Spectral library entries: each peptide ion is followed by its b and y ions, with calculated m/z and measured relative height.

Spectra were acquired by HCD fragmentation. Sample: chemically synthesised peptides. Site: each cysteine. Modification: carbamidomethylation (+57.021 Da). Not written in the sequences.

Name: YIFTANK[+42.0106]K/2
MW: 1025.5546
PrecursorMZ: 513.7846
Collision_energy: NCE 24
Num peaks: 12
147.1128 6 y1
277.1547 31 b2
317.2183 4 y2
375.7109 13 y6^2+
424.2231 2 b3
431.2613 4 y3
432.2529 1 y7^2+
502.2984 10 y4
525.2708 2 b4
603.3461 20 y5
750.4145 100 y6
863.4985 6 y7

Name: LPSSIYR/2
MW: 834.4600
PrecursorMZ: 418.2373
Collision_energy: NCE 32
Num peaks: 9
175.1190 7 y1
211.1441 4 b2
338.1823 6 y2
361.6952 43 y6^2+
385.2082 1 b4
451.2664 5 y3
538.2984 31 y4
625.3304 100 y5
722.3832 44 y6

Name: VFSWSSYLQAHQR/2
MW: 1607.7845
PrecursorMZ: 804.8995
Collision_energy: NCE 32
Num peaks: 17
175.1190 23 y1
247.1441 29 b2
303.1775 18 y2
334.1761 22 b3
440.2365 12 y3
511.2736 33 y4
545.2755 5 y9^2+
638.3151 12 y10^2+
639.3322 34 y5
681.8311 24 y11^2+
752.4162 36 y6
755.3653 5 y12^2+
915.4796 30 y7
1002.5115 61 y8
1089.5436 100 y9
1275.6229 22 y10
1362.6549 51 y11

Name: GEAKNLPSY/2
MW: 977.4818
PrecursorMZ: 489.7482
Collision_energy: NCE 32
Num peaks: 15
182.0812 82 y1
187.0713 46 b2
258.1085 7 b3
269.1132 39 y2
307.1689 1 b6^2+
355.6952 6 b7^2+
366.1660 77 y3
386.2034 12 b4
479.2500 7 y4
500.2463 25 b5
613.3304 100 b6
710.3832 4 b7
721.3879 10 y6
792.4250 22 y7
797.4152 15 b8

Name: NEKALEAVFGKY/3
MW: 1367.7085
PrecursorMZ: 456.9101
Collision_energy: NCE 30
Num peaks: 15
182.0812 15 y1
257.6367 14 y4^2+
307.1708 8 y5^2+
310.1761 34 y2
343.1794 5 b6^2+
367.1976 48 y3
372.1878 8 b3
443.2249 17 b4
514.2660 100 y4
556.3090 30 b5
613.3344 16 y5
684.3715 11 y6
685.3515 47 b6
756.3887 62 b7
855.4570 7 b8

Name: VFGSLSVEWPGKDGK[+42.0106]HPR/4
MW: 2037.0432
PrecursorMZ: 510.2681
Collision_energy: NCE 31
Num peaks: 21
175.1190 2 y1
247.1441 9 b2
272.1717 10 y2
345.1894 13 y9^3+
409.2306 5 y3
440.2434 6 y7^2+
468.7541 13 y8^2+
517.2805 100 y9^2+
610.3202 34 y10^2+
636.3576 12 y5
674.8415 20 y11^2+
724.3757 16 y12^2+
751.3846 15 y6
767.8917 47 y13^2+
824.4337 8 y14^2+
867.9497 3 y15^2+
879.4796 2 y7
896.4604 6 y16^2+
936.5010 8 y8
1033.5537 26 y9
1219.6331 2 y10

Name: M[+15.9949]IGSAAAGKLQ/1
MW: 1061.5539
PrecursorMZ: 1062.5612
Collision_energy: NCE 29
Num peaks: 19
147.0764 2 y1
260.1605 15 y2
261.1267 14 b2
318.1482 11 b3
388.2554 38 y3
405.1802 8 b4
445.2769 89 y4
476.2173 13 b5
516.3140 72 y5
547.2545 30 b6
587.3511 50 y6
618.2916 32 b7
658.3882 19 y7
675.3130 14 b8
745.4203 11 y8
802.4418 44 y9
803.4080 42 b9
915.5258 6 y10
916.4921 100 b10

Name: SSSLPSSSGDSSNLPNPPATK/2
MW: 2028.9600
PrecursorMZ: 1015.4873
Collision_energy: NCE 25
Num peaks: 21
262.1034 7 b3
375.1874 5 b4
416.2504 4 y4
513.3031 26 y5
724.3988 29 y7
828.3972 100 y17^2+
837.4828 4 y8
884.9392 9 y18^2+
928.4553 2 y19^2+
951.5258 2 y9
1038.5579 3 y10
1125.5898 6 y11
1193.4917 2 b13
1297.6383 7 y13
1306.5757 12 b14
1384.6703 6 y14
1471.7023 4 y15
1517.6714 9 b16
1558.7344 4 y16
1614.7242 1 b17
1655.7871 29 y17